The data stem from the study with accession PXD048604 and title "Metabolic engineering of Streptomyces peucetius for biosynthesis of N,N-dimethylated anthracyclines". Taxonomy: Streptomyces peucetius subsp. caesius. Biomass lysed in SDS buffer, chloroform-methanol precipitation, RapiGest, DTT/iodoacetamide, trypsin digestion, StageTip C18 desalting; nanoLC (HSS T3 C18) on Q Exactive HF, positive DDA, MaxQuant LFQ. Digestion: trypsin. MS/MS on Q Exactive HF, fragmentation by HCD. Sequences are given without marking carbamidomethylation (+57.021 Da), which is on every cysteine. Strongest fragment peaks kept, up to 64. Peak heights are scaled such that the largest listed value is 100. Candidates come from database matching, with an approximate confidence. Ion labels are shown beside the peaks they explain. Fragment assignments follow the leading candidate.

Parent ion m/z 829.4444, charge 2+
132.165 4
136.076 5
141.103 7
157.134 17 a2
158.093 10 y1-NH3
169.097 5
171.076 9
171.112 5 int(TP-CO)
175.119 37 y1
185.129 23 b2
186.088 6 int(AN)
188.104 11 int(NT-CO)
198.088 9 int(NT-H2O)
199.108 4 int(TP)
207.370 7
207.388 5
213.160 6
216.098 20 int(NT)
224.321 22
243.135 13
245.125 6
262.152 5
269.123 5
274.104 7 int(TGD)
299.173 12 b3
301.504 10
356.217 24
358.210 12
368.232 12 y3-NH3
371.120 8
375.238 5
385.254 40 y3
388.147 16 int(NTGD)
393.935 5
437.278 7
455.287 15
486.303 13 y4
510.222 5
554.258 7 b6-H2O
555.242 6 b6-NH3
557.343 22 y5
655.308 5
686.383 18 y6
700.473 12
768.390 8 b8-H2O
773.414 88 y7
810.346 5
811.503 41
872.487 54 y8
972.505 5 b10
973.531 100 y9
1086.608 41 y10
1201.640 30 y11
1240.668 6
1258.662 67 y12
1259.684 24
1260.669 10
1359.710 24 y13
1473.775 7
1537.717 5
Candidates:
#1 LANTGDLTVSEATPLR | confident
Monoisotopic mass: 1656.8683 Da
Intensity explained: 70%
Bonds covered: 13 of 15
Taxon: Streptomyces peucetius
Precursor neutral mass: 1656.874 Da
Stretches of unproven order: L1-A2, P14-L15